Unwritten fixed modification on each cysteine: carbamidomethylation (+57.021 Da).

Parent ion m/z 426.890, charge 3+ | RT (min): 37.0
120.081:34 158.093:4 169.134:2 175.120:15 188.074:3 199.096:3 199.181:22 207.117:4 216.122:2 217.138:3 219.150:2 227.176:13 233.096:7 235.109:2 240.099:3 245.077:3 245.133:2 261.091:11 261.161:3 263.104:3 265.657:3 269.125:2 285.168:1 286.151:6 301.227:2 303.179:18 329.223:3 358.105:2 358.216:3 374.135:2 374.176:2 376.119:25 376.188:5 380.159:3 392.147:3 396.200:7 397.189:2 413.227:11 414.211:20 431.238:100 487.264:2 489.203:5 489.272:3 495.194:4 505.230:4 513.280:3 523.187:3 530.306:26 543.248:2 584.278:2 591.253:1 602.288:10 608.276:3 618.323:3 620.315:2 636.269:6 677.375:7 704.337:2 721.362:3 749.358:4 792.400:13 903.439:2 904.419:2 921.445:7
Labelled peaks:
175.120  y1
303.179  y2
431.238  y3
216.122  y3++
530.306  y4
265.657  y4++
677.375  y5
792.400  y6
921.445  y7
227.176  b2
358.216  b3
487.264  b4
602.288  b5
749.358  b6
158.093  y1-NH3
285.168  y2-H2O
286.151  y2-NH3
413.227  y3-H2O
414.211  y3-NH3
513.280  y4-NH3
903.439  y7-H2O
904.419  y7-NH3
584.278  b5-H2O
199.181  a2
721.362  a6
217.138  IM-CO internal
233.096  ME-CO internal
235.109  DF-CO internal
245.077  ED internal
245.133  IM internal
261.091  ME internal
263.104  DF internal
358.105  MED-H2O internal
374.135  EDF-H2O internal
374.176  IME internal
376.119  MED internal
392.147  EDF internal
489.203  IMED internal
523.187  MEDF internal
120.081  imm F
Peptide: LIMEDFVQQR
How sure: secure, 99%
Modifications: none
Theoretical neutral mass: 1277.6438 Da
Bond coverage: 8 of 9
Taxon: Homo sapiens

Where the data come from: The sample originates from Homo sapiens. Protease used: trypsin. The method of fragmentation was HCD.